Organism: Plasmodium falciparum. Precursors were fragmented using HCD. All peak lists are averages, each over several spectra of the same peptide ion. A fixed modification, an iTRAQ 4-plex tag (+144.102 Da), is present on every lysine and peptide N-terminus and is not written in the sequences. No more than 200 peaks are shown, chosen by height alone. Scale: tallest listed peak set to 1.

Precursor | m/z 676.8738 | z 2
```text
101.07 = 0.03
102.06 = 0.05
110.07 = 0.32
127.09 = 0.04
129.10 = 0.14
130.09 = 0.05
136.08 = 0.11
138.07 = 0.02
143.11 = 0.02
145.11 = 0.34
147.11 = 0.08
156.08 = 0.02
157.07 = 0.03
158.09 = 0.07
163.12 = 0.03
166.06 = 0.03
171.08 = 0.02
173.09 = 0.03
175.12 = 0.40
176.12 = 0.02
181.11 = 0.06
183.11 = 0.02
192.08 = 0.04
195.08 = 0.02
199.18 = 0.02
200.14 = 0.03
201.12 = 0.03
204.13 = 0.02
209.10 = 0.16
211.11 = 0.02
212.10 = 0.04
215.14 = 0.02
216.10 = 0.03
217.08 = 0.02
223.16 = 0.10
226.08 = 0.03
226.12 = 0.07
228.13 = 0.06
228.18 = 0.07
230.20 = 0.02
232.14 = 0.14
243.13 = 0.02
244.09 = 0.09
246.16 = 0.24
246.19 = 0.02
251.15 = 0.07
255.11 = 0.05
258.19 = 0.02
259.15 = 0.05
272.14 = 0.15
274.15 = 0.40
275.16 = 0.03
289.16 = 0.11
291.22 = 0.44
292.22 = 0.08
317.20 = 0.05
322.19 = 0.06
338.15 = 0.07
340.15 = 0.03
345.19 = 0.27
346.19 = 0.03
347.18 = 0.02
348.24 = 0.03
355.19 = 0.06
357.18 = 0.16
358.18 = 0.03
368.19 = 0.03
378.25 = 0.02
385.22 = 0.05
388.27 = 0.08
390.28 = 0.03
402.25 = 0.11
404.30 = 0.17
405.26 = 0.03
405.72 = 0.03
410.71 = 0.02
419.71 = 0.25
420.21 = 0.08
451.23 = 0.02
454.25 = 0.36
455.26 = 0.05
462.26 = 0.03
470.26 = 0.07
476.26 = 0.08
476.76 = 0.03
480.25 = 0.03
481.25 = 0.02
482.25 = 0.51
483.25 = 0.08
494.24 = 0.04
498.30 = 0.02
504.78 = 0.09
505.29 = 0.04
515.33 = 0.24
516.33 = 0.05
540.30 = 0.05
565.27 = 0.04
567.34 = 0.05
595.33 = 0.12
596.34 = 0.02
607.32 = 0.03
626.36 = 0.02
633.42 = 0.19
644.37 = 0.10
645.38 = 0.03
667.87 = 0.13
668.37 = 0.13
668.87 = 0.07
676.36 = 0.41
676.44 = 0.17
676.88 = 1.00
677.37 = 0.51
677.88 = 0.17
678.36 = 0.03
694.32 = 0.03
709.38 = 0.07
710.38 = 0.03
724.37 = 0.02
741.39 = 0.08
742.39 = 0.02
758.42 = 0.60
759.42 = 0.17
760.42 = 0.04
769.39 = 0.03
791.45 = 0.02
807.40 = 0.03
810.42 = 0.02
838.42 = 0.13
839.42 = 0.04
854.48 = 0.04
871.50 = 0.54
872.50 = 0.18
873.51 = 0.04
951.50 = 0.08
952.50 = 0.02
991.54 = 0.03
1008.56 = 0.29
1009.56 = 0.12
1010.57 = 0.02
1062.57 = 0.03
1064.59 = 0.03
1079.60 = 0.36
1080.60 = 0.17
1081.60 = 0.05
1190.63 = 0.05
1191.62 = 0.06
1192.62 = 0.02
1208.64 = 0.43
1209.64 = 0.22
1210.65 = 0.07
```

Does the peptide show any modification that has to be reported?
No reportable modification.

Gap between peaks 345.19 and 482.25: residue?
The distance between the peaks is 137.06, which fits the residue mass of histidine (H), 137.06.

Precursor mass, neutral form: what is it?
It is 1351.733 Da, since (m/z − 1.00728) × 2 gives that value.

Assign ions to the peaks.
676.88 is precursor²⁺, 758.42 is y6, 871.50 is y7, 677.37 is precursor²⁺ 13C, 482.25 is b3, 274.15 is b1, 175.12 is y1, 454.25 is a3, 1079.60 is y9, 145.11 is tag ion, 110.07 is immonium H, 1008.56 is y8, 345.19 is b2, 419.71 is b6²⁺, 246.16 is a1, 515.33 is y4, 872.50 is y7 13C, 677.88 is precursor²⁺ 13C2, 759.42 is y6 13C, 1080.60 is y9 13C, 357.18 is internal INE, 209.10 is internal AH, 272.14 is y2-NH3, 668.37 is precursor-NH3²⁺, 667.87 is precursor-H2O²⁺, 838.42 is b6, 1009.56 is y8 13C, 595.33 is b4, 402.25 is y3, 289.16 is y2, 644.37 is y5, 223.16 is internal HI-CO, 504.78 is y8²⁺, 244.09 is internal NE, 741.39 is y6-NH3, 476.26 is b7²⁺, 483.25 is b3 13C, 420.21 is b6²⁺ 13C, 951.50 is b7, 251.15 is internal HI, 709.38 is b5, 158.09 is y1-NH3, 470.26 is internal INEL, 668.87 is precursor-NH3²⁺ 13C, 355.19 is b5²⁺, 228.13 is internal IN, 322.19 is internal AHI, 181.11 is internal AH-CO, 317.20 is a2, 567.34 is a4, 385.22 is y3-NH3, 516.33 is y4 13C, 455.26 is a3 13C, 102.06 is immonium E, 1081.60 is y9 13C2, 540.30 is y9²⁺, 505.29 is y8²⁺ 13C, 494.24 is internal HINE, 839.42 is b6 13C, 760.42 is y6 13C2, 873.51 is y7 13C2, 854.48 is y7-NH3, 216.10 is internal NE-CO, 226.08 is internal NE-H2O, 476.76 is b7²⁺ 13C, 346.19 is b2 13C, 1062.57 is y9-NH3, 275.16 is b1 13C, 200.14 is internal IN-CO, 991.54 is y8-NH3, 710.38 is b5 13C, 645.38 is y5 13C, 358.18 is internal INE 13C, 1064.59 is b8, 1010.57 is y8 13C2, 626.36 is y5-H2O, 243.13 is internal EL, 176.12 is y1 13C, 215.14 is internal EL-CO, 742.39 is y6-NH3 13C, 596.34 is b4 13C, 410.71 is b6-H2O²⁺, 952.50 is b7 13C, 498.30 is y4-NH3, 810.42 is a6

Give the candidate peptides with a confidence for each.
EAHINELINR
Confidence in the match: 0.99

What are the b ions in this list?
b1, b2, b3, b4, b5, b6, b7 and b8.